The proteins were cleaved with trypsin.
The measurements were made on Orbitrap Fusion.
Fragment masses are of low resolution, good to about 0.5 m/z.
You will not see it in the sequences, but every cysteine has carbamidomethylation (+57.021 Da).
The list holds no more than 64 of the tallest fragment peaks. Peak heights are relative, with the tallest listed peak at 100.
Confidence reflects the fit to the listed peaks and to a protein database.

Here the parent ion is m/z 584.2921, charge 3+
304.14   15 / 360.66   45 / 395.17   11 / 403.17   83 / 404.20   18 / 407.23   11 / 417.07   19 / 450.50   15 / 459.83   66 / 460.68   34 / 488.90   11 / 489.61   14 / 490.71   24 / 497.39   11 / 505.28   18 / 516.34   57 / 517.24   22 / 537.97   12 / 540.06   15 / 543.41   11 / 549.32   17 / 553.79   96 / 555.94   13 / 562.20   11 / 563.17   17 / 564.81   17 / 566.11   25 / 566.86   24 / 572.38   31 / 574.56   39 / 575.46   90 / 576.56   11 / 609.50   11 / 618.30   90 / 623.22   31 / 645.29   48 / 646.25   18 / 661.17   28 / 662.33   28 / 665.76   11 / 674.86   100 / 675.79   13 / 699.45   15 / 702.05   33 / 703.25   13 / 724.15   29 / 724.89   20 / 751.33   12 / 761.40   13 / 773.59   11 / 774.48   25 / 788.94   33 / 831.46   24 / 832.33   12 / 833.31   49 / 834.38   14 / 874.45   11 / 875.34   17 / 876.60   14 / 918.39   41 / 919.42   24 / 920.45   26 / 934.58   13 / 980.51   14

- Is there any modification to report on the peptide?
  No reportable modification.

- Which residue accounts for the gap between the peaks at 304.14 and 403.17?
  The difference is 99.03, which corresponds to valine (V), residue mass 99.07.

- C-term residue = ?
  Residue: arginine (R).

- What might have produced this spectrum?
  AADHDLPISGEEIVER (firm, 99%)

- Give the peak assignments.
  304.14  y2
360.66  b7++
395.17  b4
403.17  y3
404.20  y3 M+1
417.07  b8++
459.83  y8++
516.34  y4 or y9++
553.79  b11++
564.81  y10++
618.30  b12++
623.22  b6
645.29  y5
646.25  y5 M+1
674.86  b13++
774.48  y6
788.94  b15++
831.46  y7
832.33  y7 M+1
833.31  b8
834.38  b8 M+1
918.39  y8
919.42  y8 M+1
920.45  b9

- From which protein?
  Phosphoribosylaminoimidazole-succinocarboxamide synthase, chloroplastic (KP509_07G015400, A0A8T2UG09), residues 210 to 225.

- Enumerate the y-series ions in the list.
  y2, y3, y5, y6, y7, y8 and y10.

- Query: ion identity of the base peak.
  Identity of m/z 674.86: b13++ - the first 13 residues (AADHDLPISGEEI), charge 2+.

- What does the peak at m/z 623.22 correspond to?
  mz=623.22; ion=b6; description=the first 6 residues (AADHDL), charge 1+